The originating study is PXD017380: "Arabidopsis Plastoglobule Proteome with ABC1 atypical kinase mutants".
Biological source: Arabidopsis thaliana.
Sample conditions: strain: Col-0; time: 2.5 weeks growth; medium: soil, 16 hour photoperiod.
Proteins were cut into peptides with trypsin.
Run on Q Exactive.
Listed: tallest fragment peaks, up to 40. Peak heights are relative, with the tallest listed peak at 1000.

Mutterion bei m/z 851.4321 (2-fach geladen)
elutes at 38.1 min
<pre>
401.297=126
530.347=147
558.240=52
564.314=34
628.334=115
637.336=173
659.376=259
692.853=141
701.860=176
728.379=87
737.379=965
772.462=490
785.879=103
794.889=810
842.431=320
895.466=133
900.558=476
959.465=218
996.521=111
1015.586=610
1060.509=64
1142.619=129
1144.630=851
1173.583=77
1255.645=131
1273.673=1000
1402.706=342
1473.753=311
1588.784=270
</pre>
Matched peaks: 659.38 [y5], 772.46 [y6 +L], 900.56 [y7 +K], 1015.59 [y8 +D], 1144.63 [y9 +E], 1273.67 [y10 +E], 637.34 [y10++], 1402.71 [y11 +E], 701.86 [y11++], 1473.75 [y12 +A], 737.38 [y12++], 1588.78 [y13 +D], 794.89 [y13++], 558.24 [b5], 628.33 [y10-H2O++], 692.85 [y11-H2O++], 728.38 [y12-H2O++], 842.43 [precursor-H2O++]
Candidates, best first:
1. IDAEEEDKLEEILR: 99%
Mods: none
Molecular formula: C72H120N18O29
Monoisotopic mass: 1700.8469 Da
Backbone bonds with an ion: 9 of 13
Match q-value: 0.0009
Residues whose order the peaks leave open: E10-R14